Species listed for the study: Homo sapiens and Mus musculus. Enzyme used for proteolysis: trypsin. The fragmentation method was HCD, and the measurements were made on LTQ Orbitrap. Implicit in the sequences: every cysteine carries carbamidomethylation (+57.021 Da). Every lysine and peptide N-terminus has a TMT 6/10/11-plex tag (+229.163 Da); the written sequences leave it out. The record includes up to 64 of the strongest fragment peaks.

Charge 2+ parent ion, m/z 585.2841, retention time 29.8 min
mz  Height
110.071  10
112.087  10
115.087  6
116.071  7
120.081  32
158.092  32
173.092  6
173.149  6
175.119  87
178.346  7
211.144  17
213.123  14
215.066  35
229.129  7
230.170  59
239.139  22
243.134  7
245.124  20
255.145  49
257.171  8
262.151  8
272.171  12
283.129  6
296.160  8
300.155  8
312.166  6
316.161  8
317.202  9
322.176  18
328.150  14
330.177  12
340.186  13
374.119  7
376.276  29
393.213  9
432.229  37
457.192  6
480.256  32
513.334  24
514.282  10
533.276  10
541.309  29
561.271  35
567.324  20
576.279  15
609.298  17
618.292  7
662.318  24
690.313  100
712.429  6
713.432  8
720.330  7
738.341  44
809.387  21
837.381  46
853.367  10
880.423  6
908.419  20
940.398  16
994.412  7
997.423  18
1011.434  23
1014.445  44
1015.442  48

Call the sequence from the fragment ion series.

The neutral mass calculated from the precursor m/z 585.2841 and charge 2+ is 1168.554 Da.

Reading the y ions from the C-terminus, with water plus a proton (19.018) as the start:
y1 175.119: +156.101 = R
y2 262.151: +87.032 = S
y4 480.256: +218.105 = a gap that may be A + F (this step gives no order)
y5 609.298: +129.042 = E
y6 738.341: +129.043 = E
y7 853.367: +115.026 = D
The last y ion falls 316.19 short of MH+, which corresponds to S with the terminal +229.16

From the N-terminus, the b series, with one proton (1.007) as its origin:
b1 317.202: +316.195 = S with the terminal +229.16
b2 432.229: +115.027 = D
b3 561.271: +129.042 = E
b4 690.313: +129.042 = E
b5 837.381: +147.068 = F
b6 908.419: +71.038 = A
Spacing between the final b ion and MH+ minus water: 243.13 = a gap that may be R + S (this step gives no order)

This spectrum was matched to SDEEFASR, which has a computed mass of 1168.556 Da.

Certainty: confident
Peak assignments: 690.31 [b4]; 175.12 [y1]; 230.17 [tag ion]; 837.38 [b5]; 738.34 [y6]; 432.23 [b2]; 561.27 [b3]; 480.26 [y4]; 120.08 [immonium F]; 158.09 [y1-NH3]; 662.32 [a4]; 809.39 [a5]; 908.42 [b6]; 245.12 [y2-NH3]; 609.30 [y5]; 576.28 [precursor-H2O 2+]; 853.37 [y7]; 533.28 [a3]; 112.09 [immonium R-NH3]; 317.20 [b1]; 316.16 [y3-NH3]; 262.15 [y2]; 720.33 [y6-H2O]; 374.12 [int(DEE)]; 880.42 [a6]